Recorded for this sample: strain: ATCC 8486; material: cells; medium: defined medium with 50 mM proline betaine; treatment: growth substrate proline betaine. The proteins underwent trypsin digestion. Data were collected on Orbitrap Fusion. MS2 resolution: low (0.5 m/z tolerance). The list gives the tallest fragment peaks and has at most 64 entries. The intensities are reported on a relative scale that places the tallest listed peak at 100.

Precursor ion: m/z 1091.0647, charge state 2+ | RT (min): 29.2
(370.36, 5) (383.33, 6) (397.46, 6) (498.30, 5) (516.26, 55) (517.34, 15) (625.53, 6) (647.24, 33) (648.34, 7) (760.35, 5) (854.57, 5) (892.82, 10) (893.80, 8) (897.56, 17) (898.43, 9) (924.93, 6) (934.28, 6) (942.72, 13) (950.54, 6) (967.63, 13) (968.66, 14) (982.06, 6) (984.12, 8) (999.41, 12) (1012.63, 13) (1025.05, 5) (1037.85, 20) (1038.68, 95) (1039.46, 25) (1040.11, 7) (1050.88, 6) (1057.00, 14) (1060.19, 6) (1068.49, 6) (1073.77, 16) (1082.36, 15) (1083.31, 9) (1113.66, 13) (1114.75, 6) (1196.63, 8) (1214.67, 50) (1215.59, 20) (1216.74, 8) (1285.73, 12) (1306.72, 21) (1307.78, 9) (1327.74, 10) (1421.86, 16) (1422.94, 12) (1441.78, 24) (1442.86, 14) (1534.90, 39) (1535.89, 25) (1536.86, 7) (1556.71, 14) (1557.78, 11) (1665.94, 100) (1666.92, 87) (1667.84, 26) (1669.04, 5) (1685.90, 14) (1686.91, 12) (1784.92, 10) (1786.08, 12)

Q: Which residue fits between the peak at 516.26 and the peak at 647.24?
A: The residue mass of methionine (M) is 131.04, which matches the gap of 130.98.

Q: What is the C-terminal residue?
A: It is lysine (K).

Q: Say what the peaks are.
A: {"397.46": "b4", "498.30": "y5-18", "516.26": "y5", "517.34": "y5 13C", "625.53": "b6", "647.24": "y6", "648.34": "y6 13C", "760.35": "y7", "854.57": "b8", "897.56": "y8", "898.43": "y8 13C", "942.72": "y17^2", "950.54": "b9-17", "967.63": "b9", "999.41": "y18^2", "1012.63": "y9", "1082.36": "p-18^2", "1113.66": "y10", "1114.75": "y10 13C", "1196.63": "y11-18", "1214.67": "y11", "1215.59": "y11 13C", "1327.74": "y12", "1421.86": "b13", "1422.94": "b13 13C", "1441.78": "y13", "1442.86": "y13 13C", "1534.90": "b14", "1535.89": "b14 13C", "1556.71": "y14", "1557.78": "y14 13C", "1665.94": "b15", "1666.92": "b15 13C", "1685.90": "y15", "1686.91": "y15 13C", "1784.92": "y16", "1786.08": "y16 13C"}

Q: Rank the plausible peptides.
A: ALIVVEDNITTDHIMPSNAK (0.99)

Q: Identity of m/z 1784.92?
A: At m/z 1784.92: y16, corresponding to the last 16 residues (VEDNITTDHIMPSNAK), charge 1+.